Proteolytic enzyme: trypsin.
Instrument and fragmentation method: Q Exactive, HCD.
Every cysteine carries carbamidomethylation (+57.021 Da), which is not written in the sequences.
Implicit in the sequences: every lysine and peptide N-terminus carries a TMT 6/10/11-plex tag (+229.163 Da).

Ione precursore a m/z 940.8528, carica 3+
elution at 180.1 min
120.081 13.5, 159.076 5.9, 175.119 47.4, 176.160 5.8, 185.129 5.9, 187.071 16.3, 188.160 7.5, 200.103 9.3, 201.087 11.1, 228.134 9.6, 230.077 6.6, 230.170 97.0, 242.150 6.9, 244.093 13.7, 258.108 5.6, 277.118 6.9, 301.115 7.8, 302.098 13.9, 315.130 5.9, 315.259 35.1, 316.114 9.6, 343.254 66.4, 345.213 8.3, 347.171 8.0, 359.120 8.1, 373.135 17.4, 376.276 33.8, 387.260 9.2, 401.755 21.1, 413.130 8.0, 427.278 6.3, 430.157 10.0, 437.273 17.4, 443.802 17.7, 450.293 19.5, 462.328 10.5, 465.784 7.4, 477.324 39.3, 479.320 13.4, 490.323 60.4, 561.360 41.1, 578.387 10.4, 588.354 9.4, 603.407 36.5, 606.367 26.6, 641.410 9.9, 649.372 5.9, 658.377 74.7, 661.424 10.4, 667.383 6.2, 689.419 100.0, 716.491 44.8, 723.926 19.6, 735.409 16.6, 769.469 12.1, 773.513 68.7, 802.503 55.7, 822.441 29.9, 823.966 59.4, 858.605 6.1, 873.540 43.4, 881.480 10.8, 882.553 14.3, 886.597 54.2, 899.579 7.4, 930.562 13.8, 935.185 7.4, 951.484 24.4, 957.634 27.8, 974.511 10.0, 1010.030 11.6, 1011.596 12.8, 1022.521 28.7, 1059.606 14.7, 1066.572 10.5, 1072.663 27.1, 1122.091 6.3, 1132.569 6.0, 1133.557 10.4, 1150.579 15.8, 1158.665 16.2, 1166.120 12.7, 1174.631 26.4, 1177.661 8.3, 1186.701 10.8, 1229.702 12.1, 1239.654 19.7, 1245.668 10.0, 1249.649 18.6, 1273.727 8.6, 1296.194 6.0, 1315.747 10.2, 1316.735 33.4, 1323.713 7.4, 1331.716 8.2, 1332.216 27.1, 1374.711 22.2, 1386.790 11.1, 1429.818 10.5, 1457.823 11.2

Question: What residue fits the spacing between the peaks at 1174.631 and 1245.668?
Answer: With a residue mass of 71.037, alanine (A) matches the gap of 71.037.

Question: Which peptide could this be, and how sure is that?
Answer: LFAQLAGEDAEISAFELQTILRR
Confidence: 0.99

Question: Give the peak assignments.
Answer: [(120.081, "imm(F)"), (159.076, "SA internal"), (175.119, "y1"), (185.129, "LA internal"), (187.071, "GE internal"), (200.103, "AQ internal"), (201.087, "AE internal"), (230.170, "whole tag"), (242.150, "QL internal"), (258.108, "AGE internal"), (277.118, "FE internal"), (302.098, "GED internal"), (315.259, "a1"), (316.114, "EDA internal"), (343.254, "b1"), (347.171, "FAQ internal"), (373.135, "AGED internal"), (427.278, "y3-NH3"), (450.293, "y7++"), (462.328, "a2"), (490.323, "b2"), (561.360, "b3"), (588.354, "y9++"), (641.410, "y5-NH3"), (658.377, "y11-H2O++"), (661.424, "a4"), (667.383, "y11++"), (689.419, "b4"), (723.926, "y12++"), (769.469, "y6-NH3"), (802.503, "b5"), (823.966, "y14++"), (873.540, "b6"), (881.480, "y15++"), (882.553, "y7-NH3"), (899.579, "y7"), (930.562, "b7"), (935.185, "p-NH3+++"), (974.511, "y17++"), (1010.030, "y18++"), (1011.596, "y8-NH3"), (1059.606, "b8"), (1066.572, "y19++"), (1122.091, "y20-NH3++"), (1158.665, "y9-NH3"), (1166.120, "y21++"), (1174.631, "b9"), (1229.702, "y10-NH3"), (1239.654, "y22++"), (1245.668, "b10"), (1315.747, "y11-H2O"), (1316.735, "y11-NH3"), (1323.713, "b22++"), (1374.711, "b11"), (1429.818, "y12-NH3")]

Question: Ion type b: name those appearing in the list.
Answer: b1, b2, b3, b4, b5, b6, b7, b8, b9, b10, b11 and b22.

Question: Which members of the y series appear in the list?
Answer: y1, y7, y9, y11, y12, y14, y15, y17, y18, y19, y21 and y22.

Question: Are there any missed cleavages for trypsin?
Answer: It contains 1, located after R22.

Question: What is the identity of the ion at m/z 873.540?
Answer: m/z 873.540: b6, the first 6 residues (LFAQLA), charge 1+.